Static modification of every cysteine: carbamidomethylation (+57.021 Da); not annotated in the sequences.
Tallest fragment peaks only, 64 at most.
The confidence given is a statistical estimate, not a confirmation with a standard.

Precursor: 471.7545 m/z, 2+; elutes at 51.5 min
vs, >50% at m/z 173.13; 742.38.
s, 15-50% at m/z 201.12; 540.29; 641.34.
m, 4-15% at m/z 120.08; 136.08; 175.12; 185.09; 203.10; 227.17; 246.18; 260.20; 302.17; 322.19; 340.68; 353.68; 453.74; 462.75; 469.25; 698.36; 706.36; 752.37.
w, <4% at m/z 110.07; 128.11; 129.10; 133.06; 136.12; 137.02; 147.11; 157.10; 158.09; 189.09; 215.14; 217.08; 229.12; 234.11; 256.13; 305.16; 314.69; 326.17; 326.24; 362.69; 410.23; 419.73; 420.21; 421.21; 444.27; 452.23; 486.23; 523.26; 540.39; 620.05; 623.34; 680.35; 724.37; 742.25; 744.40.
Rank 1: SLTTAFFR, 0.99
Mass error: -2.8 ppm
Matched intensity: 77%
Order taken from the database: S1-L2
Matched peaks: {"Imm-F": 120.08, "y1-17": 158.09, "a2": 173.13, "y1": 175.12, "int. TT-18": 185.09, "b2": 201.12, "int. TT": 203.10, "int. LT": 215.14, "b3": 302.17, "y2-17": 305.16, "y2": 322.19, "y6-18(2+)": 362.69, "y3-17": 452.23, "parent-18(2+)": 462.75, "y3": 469.25, "y4-17": 523.26, "y4": 540.29, "y5": 641.34, "y6-18": 724.37, "y6": 742.38}

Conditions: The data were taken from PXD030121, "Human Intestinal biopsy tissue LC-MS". In terms of species, the sample is from Homo sapiens. Recorded for this sample: material: colon biopsy tissue; clinical group: severe ulcerative colitis; treatment: none (no infliximab history). Cleavage enzyme: trypsin. Tandem mass spectra were obtained on Orbitrap Exploris 480 by means of HCD fragmentation.